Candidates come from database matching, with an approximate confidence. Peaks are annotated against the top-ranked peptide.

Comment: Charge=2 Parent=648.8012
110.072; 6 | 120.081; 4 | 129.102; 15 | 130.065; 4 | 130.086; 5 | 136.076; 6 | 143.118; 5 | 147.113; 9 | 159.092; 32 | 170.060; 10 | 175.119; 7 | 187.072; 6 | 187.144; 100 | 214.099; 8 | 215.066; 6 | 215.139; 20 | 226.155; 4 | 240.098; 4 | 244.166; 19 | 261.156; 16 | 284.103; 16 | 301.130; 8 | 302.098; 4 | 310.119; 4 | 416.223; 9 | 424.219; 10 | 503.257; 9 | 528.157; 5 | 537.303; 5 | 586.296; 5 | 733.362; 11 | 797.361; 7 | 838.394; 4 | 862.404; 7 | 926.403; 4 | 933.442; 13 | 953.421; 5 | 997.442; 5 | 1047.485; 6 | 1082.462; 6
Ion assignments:
129.102,y1-H2O
130.086,y1-NH3
136.076,immonium Y
147.113,y1
187.072,internal DA
187.144,a2
215.139,b2
261.156,y2
302.098,internal DAD
424.219,y3
537.303,y4
838.394,y7
953.421,y8
1082.462,y9
Best hit: TLEDADDLYNK
Confidence in the match: 0.99
Not ruled out: none in contention
PTMs: none
Molecular formula: C55H85N13O23
Monoisotopic mass: 1295.5881 Da
Cleavages seen: 7 of 10
Precursor neutral mass: 1295.588 Da
Order taken from the database: T1-L2, A5-D7

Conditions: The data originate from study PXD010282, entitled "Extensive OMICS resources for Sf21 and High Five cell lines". The study's record names Spodoptera frugiperda and Trichoplusia ni. Conditions of this sample: strain: Sf21; material: cells; extract: tryptic peptides, high pH reversed-phase prefractionated; method: MaxQuant Andromeda peak list, HCD FTMS. For digestion, trypsin was used. Note that fragments of known charge are reported as if singly charged.